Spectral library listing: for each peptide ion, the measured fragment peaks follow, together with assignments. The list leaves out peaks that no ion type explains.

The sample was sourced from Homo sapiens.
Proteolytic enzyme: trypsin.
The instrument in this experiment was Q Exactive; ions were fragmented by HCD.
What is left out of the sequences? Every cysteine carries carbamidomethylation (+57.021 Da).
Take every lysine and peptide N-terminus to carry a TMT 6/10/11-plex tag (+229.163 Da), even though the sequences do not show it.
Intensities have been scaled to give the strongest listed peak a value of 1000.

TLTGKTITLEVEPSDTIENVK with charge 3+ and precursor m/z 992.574
185.092,26 int PS
215.139,28 int LT
230.170,431 whole tag
282.109,25 int PSD-H2O
286.103,25 int SDT-H2O
300.119,93 int PSD
303.224,30 a1
304.114,15 int SDT
331.218,128 b1
376.276,436 y1
401.166,74 int PSDT
416.307,16 a2
444.302,78 b2
475.344,182 y2
480.318,93 b5^2+
514.252,27 int PSDTI
530.842,198 b6^2+
545.349,61 b3
578.379,29 b7-H2O^2+
587.384,261 b7^2+
589.387,309 y3
616.341,41 y9^2+
628.904,69 b8-H2O^2+
637.908,485 b8^2+
643.293,15 int PSDTIE
685.445,101 b9-H2O^2+
694.449,247 b9^2+
700.419,40 y4-H2O
718.430,322 y4
749.963,42 b10-H2O^2+
758.971,1000 b10^2+
808.505,301 b11^2+
831.515,121 y5
864.521,31 b12-NH3^2+
873.026,412 b12^2+
931.633,22 a5
932.561,193 y6
959.631,16 b5
986.576,40 p-H2O^3+
1022.585,56 b15^2+
1047.586,59 y7
1060.675,58 b6
1064.596,19 b16-NH3^2+
1134.621,80 y8
1173.762,52 b7
1213.662,42 y9-H2O
1214.650,51 y9-NH3
1231.672,533 y9
1274.809,56 b8
1342.704,44 y10-H2O
1387.898,49 b9
1459.773,63 y11
1516.935,106 b10
1570.818,15 y12-H2O
1616.008,75 b11
1745.045,109 b12
1802.965,27 y14
Chance of being right: 99%

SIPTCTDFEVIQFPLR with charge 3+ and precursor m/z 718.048
120.081,566 imm(F)
133.043,125 imm(C(cam))
158.093,40 y1-NH3
175.119,261 y1
183.149,81 int IP-CO
201.124,40 int EV-CO
211.145,78 int IP
217.082,45 int TD
229.119,49 int EV
230.171,238 whole tag
235.108,114 int DF-CO
242.150,70 int IQ
249.123,52 int FE-CO
262.086,47 int TC
263.103,40 int DF
271.177,55 y2-NH3
277.119,138 int FE
289.208,60 a1
317.203,342 b1
341.219,37 int VIQ
359.104,41 int CTD-H2O
368.230,261 y3-NH3
376.188,38 int FEV
377.114,51 int CTD
385.256,229 y3
402.292,207 a2
412.276,61 b2-H2O
430.287,1000 b2
515.300,95 y4-NH3
532.325,277 y4
575.215,118 int PTCTD
600.393,41 a4
610.377,177 b4-H2O
628.389,287 b4
643.356,71 y5-NH3
660.385,308 y5
760.424,74 a5
773.469,441 y6
788.419,164 b5
872.538,332 y7
889.469,44 b6
1001.580,206 y8
1004.493,427 b7
1148.650,104 y9
1151.568,40 b8
1263.677,55 y10
1280.606,86 b9
Chance of being right: 99%

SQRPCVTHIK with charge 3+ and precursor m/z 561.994
230.170,873 whole tag
313.713,283 y3^2+
359.249,39 y1-NH3
364.236,108 y4^2+
376.276,1000 y1
489.360,923 y2
626.419,303 y3
709.458,24 y4-H2O
727.466,294 y4
826.538,26 y5
858.441,605 b5
957.509,162 b6
1040.542,92 b7-H2O
1058.556,98 b7
Chance of being right: 95%